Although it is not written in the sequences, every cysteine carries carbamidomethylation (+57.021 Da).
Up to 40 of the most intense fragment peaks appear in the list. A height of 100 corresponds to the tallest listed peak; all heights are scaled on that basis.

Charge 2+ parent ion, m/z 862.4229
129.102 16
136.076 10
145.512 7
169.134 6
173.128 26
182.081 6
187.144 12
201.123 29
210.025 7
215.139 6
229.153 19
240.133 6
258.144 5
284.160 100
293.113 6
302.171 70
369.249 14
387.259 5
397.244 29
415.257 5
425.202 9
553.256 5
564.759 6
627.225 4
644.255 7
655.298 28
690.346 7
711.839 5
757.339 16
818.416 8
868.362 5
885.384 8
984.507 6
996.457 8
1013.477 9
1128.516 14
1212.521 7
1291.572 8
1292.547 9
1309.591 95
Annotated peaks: [(284.160, "b3-H2O+"), (1309.591, "y11+"), (302.171, "b3+"), (201.123, "b2+"), (397.244, "b4-H2O+"), (655.298, "y11++"), (173.128, "a2+"), (187.144, "internal LT-CO"), (136.076, "immonium Y"), (425.202, "y3+"), (996.457, "y8+"), (1291.572, "y11-H2O+"), (644.255, "internal PSESEN"), (215.139, "internal LT"), (182.081, "y1+"), (387.259, "a4+"), (711.839, "y12++"), (553.256, "y4+"), (415.257, "b4+")]
Suggested sequence: SLTIPSESENIQKDY (99%)
Mods: none
Formula: C74H118N18O29
Calculated monoisotopic mass: 1722.8312 Da
Backbone bonds with an ion: 7 of 14
Source protein: FERM, ARHGEF and pleckstrin domain-containing protein 1 (FARP1, Q9Y4F1)
Protein positions: 982-996
Measured neutral mass: 1722.831 Da

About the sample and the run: The sample originates from Homo sapiens. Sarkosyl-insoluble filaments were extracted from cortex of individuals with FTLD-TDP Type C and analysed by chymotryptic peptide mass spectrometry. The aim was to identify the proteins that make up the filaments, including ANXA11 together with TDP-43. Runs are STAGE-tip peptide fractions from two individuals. Sample conditions: material: prefrontal cortex, sarkosyl-insoluble filament extract; clinical group: FTLD-TDP type C; extract: sarkosyl-insoluble, chymotrypsin digest; fraction: 1. enzyme=chymotrypsin. These are HCD spectra acquired on Q Exactive Plus.